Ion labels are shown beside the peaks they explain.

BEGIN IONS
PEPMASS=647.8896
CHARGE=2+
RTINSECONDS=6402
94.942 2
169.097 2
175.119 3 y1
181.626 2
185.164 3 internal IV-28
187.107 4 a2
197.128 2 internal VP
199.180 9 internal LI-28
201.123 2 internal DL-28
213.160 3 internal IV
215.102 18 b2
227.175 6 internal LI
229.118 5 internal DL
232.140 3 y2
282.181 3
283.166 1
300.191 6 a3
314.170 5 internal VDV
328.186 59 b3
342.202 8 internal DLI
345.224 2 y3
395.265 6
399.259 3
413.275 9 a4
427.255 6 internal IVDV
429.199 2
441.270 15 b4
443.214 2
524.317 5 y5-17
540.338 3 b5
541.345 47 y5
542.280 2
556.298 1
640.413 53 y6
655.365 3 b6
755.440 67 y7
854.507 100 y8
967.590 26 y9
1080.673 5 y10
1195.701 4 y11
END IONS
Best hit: VDLIVDVPVLGR (confidence 99%)
Modifications: none
Molecular formula: C59H103N15O17
Calculated mass: 1293.7656 Da
Error: -0.8 ppm
Intensity explained: 95%
Observed mass: 1293.765 Da

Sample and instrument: The sample analysed here came from Arabidopsis thaliana. The sample: genotype: DCS2 overexpression (YFP tag); treatment: immunoprecipitation bait DCS2 (YFP tag). Cleaved with trypsin. Instrument and fragmentation method: Orbitrap Fusion, HCD.